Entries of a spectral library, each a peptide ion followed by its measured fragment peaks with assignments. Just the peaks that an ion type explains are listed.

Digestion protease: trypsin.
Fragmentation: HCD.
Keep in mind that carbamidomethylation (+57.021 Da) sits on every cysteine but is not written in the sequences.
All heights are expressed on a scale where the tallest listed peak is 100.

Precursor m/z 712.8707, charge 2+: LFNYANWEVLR
102.055 12 E immonium
112.087 3 R-NH3 immonium
120.081 100 F immonium
136.076 34 Y immonium
158.092 5 y1-NH3+
159.091 15 W immonium
175.119 24 y1+
233.164 22 a2+
261.159 9 b2+
288.202 12 y2+
387.270 4 y3+
415.194 5 internal WEV
702.394 3 y5+
816.435 4 y6+
887.475 10 y7+
1050.535 5 y8+
1164.580 8 y9+
Match probability: 99%

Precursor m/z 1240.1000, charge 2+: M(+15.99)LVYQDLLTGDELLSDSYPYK
197.128 29 b2-CH4SO+
233.130 77 a2+
261.125 96 b2+
296.196 39 b3-CH4SO+
302.096 4 internal GDE
310.176 17 y2+
332.199 7 a3+
342.204 25 internal DLL
357.177 9 internal QDL
360.194 100 b3+
385.242 6 internal LLTG
389.220 5 y3-H2O+
403.144 5 internal TGDE
407.156 26 internal YQD
407.229 80 y3+
415.183 4 internal GDEL
506.223 5 internal VYQD
520.239 5 internal YQDL
523.257 6 b4+
570.292 16 y4+
657.322 19 y5+
766.342 5 b6+
772.348 8 y6+
859.380 17 y7+
972.470 9 y8+
1085.547 5 y9+
1214.589 6 y10+
1386.639 12 y12+
1487.684 13 y13+
1600.770 7 y14+
Match probability: 99%

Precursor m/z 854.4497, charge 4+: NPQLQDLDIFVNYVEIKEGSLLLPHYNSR
235.119 42 internal PH
235.144 10 internal YV-CO
240.133 13 internal KE-H2O
242.149 13 internal QL
242.187 4 internal IK
243.134 8 internal EI
244.092 12 internal QD
245.128 7 y2-NH3+
247.144 9 internal FV
250.119 18 internal NY-CO
258.145 8 internal KE
261.159 7 internal IF
262.150 10 y2+
263.139 7 internal YV
278.113 23 internal NY
301.129 6 internal HY
322.149 9 b3-H2O+
323.135 30 b3-NH3+
338.662 19 y5++
340.161 33 b3+
342.204 8 internal LDI
344.145 14 internal DLD
357.175 13 internal LQD
359.169 7 y3-NH3+
361.189 9 internal FVN
371.229 7 internal EIK
376.190 15 y3+
377.183 26 internal VNY
387.189 15 y6++
398.181 4 internal PHY
436.221 7 b4-NH3+
453.245 9 b4+
472.206 7 internal QDLD
500.271 6 y8++
506.226 6 internal NYVE
522.235 4 y4-NH3+
539.257 29 y4+
599.260 4 internal PHYNS
659.290 5 y5-NH3+
676.312 13 y5+
696.334 7 b6+
756.339 15 y6-NH3+
773.368 100 y6+
869.433 4 y7-NH3+
886.451 20 y7+
924.434 15 b8+
999.539 16 y8+
1037.531 7 b9+
1112.614 4 y9+
1113.613 5 y9+ iso1
1199.643 6 y10+
1256.676 19 y11+
1368.687 4 y12-NH3+
1385.714 15 y12+
1513.821 11 y13+
1626.886 6 y14+
1755.925 4 y15+
1756.927 7 y15+ iso1
Match probability: 99%